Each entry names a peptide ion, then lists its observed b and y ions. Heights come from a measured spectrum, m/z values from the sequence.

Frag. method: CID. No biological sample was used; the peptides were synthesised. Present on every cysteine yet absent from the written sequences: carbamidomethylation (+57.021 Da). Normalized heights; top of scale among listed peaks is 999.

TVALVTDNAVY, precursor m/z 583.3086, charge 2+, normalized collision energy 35
```
182.081 : 590 [y1],
201.123 : 50 [b2],
272.160 : 31 [b3],
281.150 : 3 [y2],
352.187 : 83 [y3],
385.245 : 23 [b4],
466.230 : 45 [y4],
484.313 : 999 [b5],
581.257 : 5 [y5],
682.304 : 16 [y6],
700.388 : 14 [b7],
781.373 : 4 [y7],
814.430 : 104 [b8],
885.468 : 24 [b9],
894.457 : 3 [y8],
965.494 : 4 [y9],
984.536 : 650 [b10]
```

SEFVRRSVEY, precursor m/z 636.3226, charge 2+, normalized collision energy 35
```
182.081 : 10 [y1],
217.082 : 57 [b2],
310.164 : 22 [b5++],
311.124 : 17 [y2],
327.166 : 9 [y5++],
364.150 : 52 [b3],
388.214 : 63 [b6++],
405.217 : 13 [y6++],
410.192 : 14 [y3],
431.730 : 116 [b7++],
454.751 : 29 [y7++],
463.219 : 33 [b4],
481.264 : 137 [b8++],
497.224 : 9 [y4],
528.285 : 999 [y8++],
545.786 : 674 [b9++],
592.807 : 25 [y9++],
619.320 : 213 [b5],
653.325 : 82 [y5],
775.421 : 13 [b6],
809.426 : 14 [y6],
862.453 : 5 [b7],
908.495 : 9 [y7],
961.521 : 2 [b8],
1055.563 : 2 [y8]
```

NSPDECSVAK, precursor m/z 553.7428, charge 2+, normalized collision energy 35
```
202.082 : 116 [b2],
218.150 : 15 [y2],
299.135 : 5 [b3],
317.218 : 2 [y3],
347.165 : 1 [y6++],
404.250 : 13 [y4],
404.679 : 13 [y7++],
414.162 : 5 [b4],
453.205 : 999 [y8++],
496.721 : 137 [y9++],
543.205 : 14 [b5],
564.281 : 35 [y5],
693.324 : 23 [y6],
703.235 : 3 [b6],
790.267 : 6 [b7],
808.351 : 33 [y7],
889.336 : 17 [b8],
905.403 : 666 [y8],
960.373 : 37 [b9]
```

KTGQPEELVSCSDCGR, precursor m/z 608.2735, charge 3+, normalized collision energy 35
```
175.119 : 16 [y1],
230.150 : 10 [b2],
232.140 : 51 [y2],
254.103 : 15 [y4++],
287.171 : 26 [b3],
297.619 : 29 [y5++],
321.166 : 7 [b6++],
377.634 : 121 [y6++],
392.171 : 108 [y3],
415.230 : 372 [b4],
421.150 : 659 [y7++],
442.230 : 171 [b8++],
470.684 : 140 [y8++],
491.764 : 767 [b9++],
507.198 : 291 [y4],
512.283 : 101 [b5],
527.226 : 261 [y9++],
535.280 : 332 [b10++],
591.748 : 132 [y10++],
594.230 : 611 [y5],
615.295 : 46 [b11++],
658.811 : 216 [b12++],
704.795 : 314 [y12++],
716.325 : 186 [b13++],
754.261 : 355 [y6],
768.825 : 29 [y13++],
770.368 : 52 [b7],
796.340 : 135 [b14++],
797.335 : 70 [y14++],
841.293 : 999 [y7],
883.452 : 198 [b8],
940.361 : 84 [y8],
982.520 : 351 [b9],
1053.445 : 11 [y9],
1069.552 : 134 [b10],
1182.488 : 3 [y10],
1229.583 : 4 [b11]
```

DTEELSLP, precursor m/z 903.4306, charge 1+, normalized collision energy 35
```
316.187 : 5 [y3],
346.124 : 1 [b3],
429.271 : 8 [y4],
475.167 : 8 [b4],
558.313 : 4 [y5],
588.251 : 34 [b5],
675.283 : 62 [b6],
687.356 : 11 [y6],
788.367 : 999 [b7],
788.404 : 999 [y7]
```

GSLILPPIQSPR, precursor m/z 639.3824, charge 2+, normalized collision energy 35
```
258.145 : 18 [b3],
272.172 : 4 [y2],
349.203 : 1 [y6++],
359.204 : 17 [y3],
371.229 : 101 [b4],
397.730 : 110 [y7++],
454.272 : 27 [y8++],
484.313 : 504 [b5],
487.262 : 10 [y4],
510.814 : 18 [y9++],
567.356 : 14 [y10++],
581.366 : 10 [b6],
600.346 : 1 [y5],
610.872 : 6 [y11++],
697.399 : 14 [y6],
791.503 : 12 [b8],
794.452 : 999 [y7],
907.536 : 150 [y8],
919.561 : 18 [b9],
1006.593 : 7 [b10],
1020.620 : 15 [y9],
1103.646 : 2 [b11]
```

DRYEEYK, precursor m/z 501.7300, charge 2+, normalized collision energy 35
```
147.113 : 33 [y1],
272.135 : 33 [b2],
282.624 : 3 [b4++],
310.176 : 653 [y2],
347.146 : 10 [b5++],
366.166 : 2 [y5++],
428.677 : 17 [b6++],
435.199 : 21 [b3],
439.219 : 44 [y3],
444.217 : 253 [y6++],
564.241 : 119 [b4],
568.261 : 6 [y4],
693.284 : 999 [b5],
731.325 : 36 [y5],
856.347 : 248 [b6],
887.426 : 2 [y6]
```

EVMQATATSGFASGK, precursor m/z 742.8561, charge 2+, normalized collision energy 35
```
229.118 : 46 [b2],
291.166 : 157 [y3],
327.166 : 22 [y7++],
360.159 : 46 [b3],
362.203 : 125 [y4],
413.209 : 22 [y9++],
488.217 : 85 [b4],
499.251 : 30 [y11++],
509.272 : 152 [y5],
559.254 : 242 [b5],
563.280 : 131 [y12++],
566.293 : 999 [y6],
628.801 : 490 [y13++],
653.325 : 471 [y7],
660.302 : 164 [b6],
678.335 : 288 [y14++],
731.339 : 131 [b7],
754.373 : 655 [y8],
825.410 : 480 [y9],
832.387 : 149 [b8],
919.419 : 152 [b9],
926.458 : 916 [y10],
976.440 : 51 [b10],
997.495 : 464 [y11],
1123.509 : 90 [b11],
1125.553 : 179 [y12],
1194.546 : 169 [b12],
1256.594 : 95 [y13],
1281.578 : 203 [b13],
1338.599 : 84 [b14],
1355.662 : 36 [y14]
```

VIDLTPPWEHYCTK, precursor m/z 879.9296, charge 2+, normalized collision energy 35
```
328.187 : 82 [b3],
408.191 : 7 [y3],
441.271 : 25 [b4],
512.221 : 20 [y7++],
542.318 : 34 [b5],
560.748 : 14 [y8++],
571.254 : 50 [y4],
594.806 : 20 [b10++],
609.274 : 36 [y9++],
639.371 : 98 [b6],
676.338 : 34 [b11++],
708.313 : 999 [y5],
716.340 : 519 [y11++],
736.424 : 23 [b7],
756.353 : 43 [b12++],
773.853 : 153 [y12++],
806.877 : 79 [b13++],
837.356 : 431 [y6],
922.503 : 12 [b8],
1023.435 : 82 [y7],
1051.546 : 652 [b9],
1120.488 : 9 [y8],
1188.605 : 19 [b10],
1217.541 : 20 [y9],
1318.589 : 4 [y10],
1351.668 : 216 [b11],
1431.673 : 383 [y11],
1612.746 : 9 [b13]
```

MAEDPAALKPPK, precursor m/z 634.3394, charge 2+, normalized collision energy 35
```
203.085 : 67 [b2],
244.166 : 52 [y2],
327.221 : 3 [y6++],
332.127 : 88 [b3],
341.218 : 401 [y3],
362.739 : 12 [y7++],
411.266 : 137 [y8++],
447.154 : 390 [b4],
464.234 : 10 [b9++],
468.779 : 86 [y9++],
469.313 : 193 [y4],
533.301 : 203 [y10++],
544.207 : 15 [b5],
561.287 : 21 [b11++],
568.819 : 147 [y11++],
582.397 : 68 [y5],
615.244 : 74 [b6],
653.434 : 67 [y6],
686.281 : 113 [b7],
724.472 : 50 [y7],
799.365 : 368 [b8],
821.524 : 999 [y8],
927.460 : 120 [b9],
936.551 : 173 [y9],
1024.513 : 41 [b10],
1065.594 : 110 [y10],
1121.566 : 24 [b11],
1136.631 : 37 [y11]
```

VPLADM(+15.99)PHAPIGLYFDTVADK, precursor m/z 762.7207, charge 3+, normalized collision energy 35
```
262.140 : 38 [y2],
267.150 : 4 [y5++],
310.213 : 68 [b3],
324.664 : 8 [y6++],
333.177 : 73 [y3],
381.250 : 112 [b4],
398.198 : 38 [y7++],
432.245 : 39 [y4],
439.215 : 448 [b8++],
474.734 : 692 [b9++],
479.729 : 89 [y8++],
496.277 : 171 [b5],
523.260 : 82 [b10++],
533.293 : 327 [y5],
536.271 : 27 [y9++],
564.782 : 16 [y10++],
579.802 : 444 [b11++],
608.313 : 289 [b12++],
621.324 : 41 [y11++],
643.312 : 132 [b6],
648.320 : 332 [y6],
664.855 : 539 [b13++],
669.851 : 999 [y12++],
746.387 : 282 [b14++],
773.899 : 215 [y14++],
795.388 : 754 [y7],
819.921 : 62 [b15++],
877.424 : 660 [b8],
877.435 : 660 [b16++],
927.958 : 45 [b17++],
948.461 : 861 [b9],
958.452 : 905 [y8],
1070.525 : 254 [b20++],
1071.536 : 307 [y9],
1128.557 : 801 [y10],
1158.598 : 34 [b11],
1215.619 : 41 [b12],
1241.641 : 88 [y11],
1328.703 : 33 [b13],
1338.694 : 845 [y12],
1409.731 : 104 [y13],
1491.766 : 8 [b14],
1546.790 : 3 [y14],
1638.835 : 3 [b15],
1643.843 : 16 [y15],
1790.878 : 1 [y16],
1854.909 : 1 [b17]
```

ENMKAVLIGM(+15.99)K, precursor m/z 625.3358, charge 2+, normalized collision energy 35
```
244.093 : 73 [b2],
289.173 : 7 [y5++],
294.148 : 17 [y2],
351.170 : 253 [y3],
374.225 : 14 [y7++],
375.133 : 34 [b3],
438.273 : 28 [y8++],
450.255 : 11 [b8++],
464.254 : 141 [y4],
503.228 : 52 [b4],
503.793 : 167 [y9++],
552.283 : 129 [b10++],
560.815 : 715 [y10++],
574.265 : 47 [b5],
577.338 : 291 [y5],
673.334 : 102 [b6],
676.406 : 244 [y6],
747.443 : 492 [y7],
786.418 : 86 [b7],
875.538 : 226 [y8],
899.502 : 166 [b8],
956.523 : 24 [b9],
1006.579 : 71 [y9],
1103.559 : 116 [b10],
1120.622 : 999 [y10]
```

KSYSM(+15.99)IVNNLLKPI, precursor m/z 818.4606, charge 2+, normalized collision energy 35
```
229.155 : 36 [y2],
357.250 : 126 [y3],
379.198 : 7 [b3],
413.212 : 6 [b7++],
466.230 : 11 [b4],
470.234 : 52 [b8++],
470.334 : 52 [y4],
512.332 : 9 [y9++],
527.255 : 67 [b9++],
583.418 : 197 [y5],
583.797 : 197 [b10++],
613.265 : 31 [b5],
629.365 : 9 [y11++],
640.339 : 77 [b11++],
697.461 : 36 [y6],
704.387 : 83 [b12++],
726.349 : 89 [b6],
752.913 : 197 [b13++],
754.413 : 78 [y13++],
811.504 : 34 [y7],
825.417 : 51 [b7],
910.572 : 47 [y8],
939.460 : 45 [b8],
1023.656 : 26 [y9],
1053.503 : 83 [b9],
1166.587 : 263 [b10],
1170.692 : 11 [y10],
1257.724 : 13 [y11],
1279.672 : 999 [b11],
1407.766 : 420 [b12],
1420.787 : 11 [y12],
1507.819 : 37 [y13]
```

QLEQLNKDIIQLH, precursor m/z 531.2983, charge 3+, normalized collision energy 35
```
156.077 : 71 [y1],
199.113 : 17 [y3++],
242.150 : 38 [b2],
255.655 : 102 [y4++],
269.161 : 96 [y2],
312.197 : 28 [y5++],
369.711 : 35 [y6++],
371.193 : 26 [b3],
397.219 : 208 [y3],
427.740 : 22 [b7++],
433.758 : 74 [y7++],
485.254 : 97 [b8++],
490.780 : 134 [y8++],
499.251 : 71 [b4],
510.303 : 999 [y4],
541.796 : 9 [b9++],
547.322 : 128 [y9++],
598.338 : 30 [b10++],
611.351 : 205 [y10++],
612.335 : 45 [b5],
623.388 : 189 [y5],
662.367 : 35 [b11++],
675.872 : 370 [y11++],
718.909 : 26 [b12++],
726.378 : 23 [b6],
732.414 : 54 [y12++],
738.414 : 206 [y6],
854.473 : 8 [b7],
866.509 : 11 [y7],
969.500 : 12 [b8],
980.552 : 2 [y8],
1082.584 : 15 [b9],
1093.636 : 1 [y9],
1195.668 : 4 [b10]
```